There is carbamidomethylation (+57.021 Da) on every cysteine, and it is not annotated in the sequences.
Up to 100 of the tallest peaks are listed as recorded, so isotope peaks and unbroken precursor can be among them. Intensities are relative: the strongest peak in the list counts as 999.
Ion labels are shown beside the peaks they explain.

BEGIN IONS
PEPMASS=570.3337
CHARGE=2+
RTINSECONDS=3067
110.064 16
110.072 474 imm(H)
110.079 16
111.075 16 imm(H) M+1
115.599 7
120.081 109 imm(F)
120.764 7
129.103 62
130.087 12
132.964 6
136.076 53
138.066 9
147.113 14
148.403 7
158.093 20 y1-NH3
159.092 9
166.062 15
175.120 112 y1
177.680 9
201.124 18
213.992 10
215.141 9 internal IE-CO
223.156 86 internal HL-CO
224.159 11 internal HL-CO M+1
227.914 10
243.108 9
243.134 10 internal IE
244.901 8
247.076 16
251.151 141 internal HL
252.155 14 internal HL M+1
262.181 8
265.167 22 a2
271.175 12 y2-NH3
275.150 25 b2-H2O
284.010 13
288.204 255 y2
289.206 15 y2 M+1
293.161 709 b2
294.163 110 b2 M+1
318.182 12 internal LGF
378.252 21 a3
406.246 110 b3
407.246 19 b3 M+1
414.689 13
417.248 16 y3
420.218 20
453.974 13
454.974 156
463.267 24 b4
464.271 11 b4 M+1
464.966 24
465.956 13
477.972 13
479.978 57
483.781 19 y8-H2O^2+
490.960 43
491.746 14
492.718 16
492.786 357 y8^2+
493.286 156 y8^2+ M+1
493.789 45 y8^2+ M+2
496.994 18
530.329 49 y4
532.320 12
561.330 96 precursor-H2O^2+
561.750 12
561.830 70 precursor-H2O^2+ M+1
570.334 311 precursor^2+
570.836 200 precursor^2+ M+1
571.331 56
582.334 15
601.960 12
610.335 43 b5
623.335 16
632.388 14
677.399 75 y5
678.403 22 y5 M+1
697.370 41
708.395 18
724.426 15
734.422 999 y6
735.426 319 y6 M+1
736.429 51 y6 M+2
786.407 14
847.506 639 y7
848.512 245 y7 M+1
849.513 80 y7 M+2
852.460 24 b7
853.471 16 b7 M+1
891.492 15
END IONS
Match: [+42.0106]-LHLGFIEIR
Match probability: 99%
Other possibilities: none
Formula: C54H86N14O13; Calculated monoisotopic mass: 1138.6499 Da; Matched intensity: 86%; From protein: Putative RNA-binding protein Luc7-like 2 (LUC7L2, Q9Y383); Location: 214-222; Species: Homo sapiens; Measured neutral mass: 1138.653 Da; Order not shown by the fragments: none

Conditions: Material from Homo sapiens was analysed. Proteins were cut into peptides with trypsin. Precursor fragmentation: HCD.